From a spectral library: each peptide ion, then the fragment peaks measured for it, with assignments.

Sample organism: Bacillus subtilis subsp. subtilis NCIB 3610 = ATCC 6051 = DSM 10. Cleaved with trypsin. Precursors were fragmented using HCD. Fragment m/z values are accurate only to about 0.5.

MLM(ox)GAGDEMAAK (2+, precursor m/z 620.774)
205.09	15	?
215.09	35	?
217.11	100	a2+
218.09	30	?
223.11	19	?
224.13	8	?
230.16	16	?
243.10	29	?
244.16	10	?
245.14	35	b2+
251.12	12	?
252.10	9	?
260.15	12	?
261.06	12	?
262.10	7	?
276.12	10	?
289.17	20	y3+
290.10	7	?
311.03	12	?
328.02	12	?
333.20	11	?
361.17	11	y7++
362.23	7	?
373.15	7	?
392.11	10	b3+
406.12	8	?
407.17	9	?
420.17	17	y4+
425.13	7	y9++
428.11	7	?
448.25	6	?
456.11	6	?
466.76	31	?
467.74	13	?
489.97	7	?
498.77	14	y10++
499.46	9	?
523.28	7	?
549.09	18	y5+
555.35	7	y11++
556.12	7	?
574.27	35	?
575.25	12	?
588.91	14	?
603.20	17	?
604.17	7	?
632.23	7	?
664.17	7	?
688.31	20	?
689.56	11	?
721.26	43	y7+
722.20	8	y7+ iso1
792.25	16	y8+
835.46	9	?
849.24	67	y9+
850.28	29	y9+ iso1
859.37	7	?
932.45	26	?
933.49	6	?
934.19	6	b9-H2O+
934.94	11	?
996.56	43	y10+
998.38	14	?
999.46	7	?
Certainty: 99%

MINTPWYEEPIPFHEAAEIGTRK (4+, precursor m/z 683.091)
211.14	8	?
213.23	89	?
214.18	40	?
215.17	12	?
216.12	9	?
217.15	33	a2+
227.12	9	b2-H2O+
232.20	8	?
245.16	11	b2+
256.13	8	?
284.09	16	?
293.15	8	?
326.22	36	?
327.19	33	?
328.13	16	?
329.14	9	?
330.18	9	?
333.21	11	?
442.18	8	b4-H2O+
443.17	7	?
444.22	8	y4-NH3+
452.75	8	y12+++
460.23	8	b4+
461.23	10	y4+
496.20	17	?
497.19	26	?
498.22	12	?
556.36	19	y5-H2O+ or y10++
557.12	12	?
574.30	8	y5+
576.20	8	?
577.13	8	?
609.21	14	?
610.26	23	?
611.28	19	?
612.27	10	?
657.28	8	?
669.34	7	y12-H2O++
678.66	100	?
708.31	8	?
709.27	13	?
710.33	16	?
757.76	19	?
783.85	39	y14++
824.30	13	?
825.34	17	?
826.43	9	?
839.41	20	?
845.33	11	y8+
912.50	7	y16++
938.33	9	?
939.35	35	?
940.34	65	?
941.40	44	?
942.57	7	?
974.46	11	y9+
994.50	20	?
1038.48	20	?
1039.45	46	?
1040.46	50	?
1111.62	7	y10+
1151.53	16	?
1152.58	65	?
1153.78	100	?
Certainty: 99%

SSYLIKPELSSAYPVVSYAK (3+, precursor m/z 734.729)
226.12	26	?
227.15	13	?
235.11	10	?
244.19	100	?
249.02	31	?
250.07	17	?
251.21	13	?
267.07	32	?
277.12	16	?
278.14	22	?
296.17	12	?
320.11	18	b3-H2O+
338.11	20	b3+
340.19	10	?
357.10	16	?
361.15	45	?
379.14	56	?
381.17	12	y3+
382.33	45	y7++
416.13	12	?
423.04	10	?
429.20	13	?
446.12	12	?
451.06	30	b4+
452.09	12	b4+ iso1
456.26	10	?
458.05	10	?
464.00	23	?
468.19	32	y4+
469.19	12	y4+ iso1
474.15	33	?
492.16	15	?
536.02	12	?
537.07	15	?
546.10	11	?
555.17	12	?
564.30	28	b5+
567.27	17	y5+
568.08	16	?
572.17	10	?
586.47	12	y11++
589.23	14	?
606.75	15	?
612.06	10	?
644.76	10	?
666.15	13	?
689.40	10	?
695.22	11	?
707.19	18	?
717.03	24	?
718.20	13	?
726.44	11	?
748.19	10	?
763.33	88	y7+
764.33	40	y7+ iso1
779.83	12	?
785.36	11	?
788.73	11	?
914.44	10	?
926.49	26	y8+
927.69	13	y8+ iso1
968.38	15	?
969.20	33	?
1171.61	14	y11+
Certainty: 99%